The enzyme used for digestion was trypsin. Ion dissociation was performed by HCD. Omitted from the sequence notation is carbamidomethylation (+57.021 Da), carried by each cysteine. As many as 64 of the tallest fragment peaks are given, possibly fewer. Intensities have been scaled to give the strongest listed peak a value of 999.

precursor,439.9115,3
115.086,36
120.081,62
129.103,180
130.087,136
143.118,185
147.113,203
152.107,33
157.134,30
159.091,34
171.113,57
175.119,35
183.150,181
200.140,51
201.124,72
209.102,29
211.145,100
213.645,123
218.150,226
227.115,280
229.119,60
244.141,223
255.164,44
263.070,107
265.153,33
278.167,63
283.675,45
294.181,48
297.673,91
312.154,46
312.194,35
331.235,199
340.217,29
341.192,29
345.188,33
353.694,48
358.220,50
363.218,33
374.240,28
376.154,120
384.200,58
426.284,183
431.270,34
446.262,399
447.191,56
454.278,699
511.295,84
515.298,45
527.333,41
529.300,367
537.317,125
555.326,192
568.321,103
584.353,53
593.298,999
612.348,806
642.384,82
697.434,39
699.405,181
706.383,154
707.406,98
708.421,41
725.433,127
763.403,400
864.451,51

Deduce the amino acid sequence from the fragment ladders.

Precursor at m/z 439.9115 and 3+, hence neutral mass 1316.713 Da.

The y series goes from the C-terminus, and its starting value is water plus a proton (19.018):
y1 147.113: +128.095 = K
y2 218.150: +71.037 = A
y3 331.235: +113.085 = L/I
y4 446.262: +115.027 = D
y5 593.298: +147.036 = M(+15.99)
y6 706.383: +113.085 = L/I
y7 763.403: +57.020 = G
y8 864.451: +101.048 = T
End of the y ladder to MH+: 453.27 = a gap, left open

b series (read from the N-terminus; start 1.007, a proton):
b2 244.141: +243.134 = a gap, perhaps D + K, or R + S
b3 341.192: +97.051 = P
b4 454.278: +113.086 = L/I
b5 555.326: +101.048 = T
b6 612.348: +57.022 = G
b7 725.433: +113.085 = L/I

Result: (243.134 Da)PLTGLM(ox)DLAK, incomplete where a mass is shown. Each L may be isoleucine.

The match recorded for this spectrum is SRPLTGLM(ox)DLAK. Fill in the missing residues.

- SR: calculated 243.133, observed 243.134
Its calculated mass is 1316.712 Da, and the precursor gives 1316.713.

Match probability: 0.99
Annotated peaks:
| m/z | ion |
|---|---|
| 147.113 | y1 |
| 218.150 | y2 |
| 331.235 | y3 |
| 446.262 | y4 |
| 593.298 | y5 |
| 706.383 | y6 |
| 353.694 | y6²⁺ |
| 763.403 | y7 |
| 864.451 | y8 |
| 244.141 | b2 |
| 341.192 | b3 |
| 454.278 | b4 |
| 555.326 | b5 |
| 278.167 | b5²⁺ |
| 612.348 | b6 |
| 725.433 | b7 |
| 363.218 | b7²⁺ |
| 129.103 | y1-H2O |
| 130.087 | y1-NH3 |
| 200.140 | y2-H2O |
| 201.124 | y2-NH3 |
| 529.300 | y5-CH4SO |
| 642.384 | y6-CH4SO |
| 699.405 | y7-CH4SO |
| 227.115 | b2-NH3 |
| 537.317 | b5-H2O |
| 297.673 | b6-H2O²⁺ |
| 426.284 | a4 |
| 527.333 | a5 |
| 584.353 | a6 |
| 697.434 | a7 |
| 143.118 | int. GL-CO |
| 171.113 | int. GL |
| 183.150 | int. PL-CO |
| 211.145 | int. PL |
| 229.119 | int. DL |
| 263.070 | int. M(ox)D |
| 294.181 | int. PLT-H2O |
| 312.194 | int. PLT |
| 376.154 | int. LM(ox)D |
| 447.191 | int. M(ox)DLA |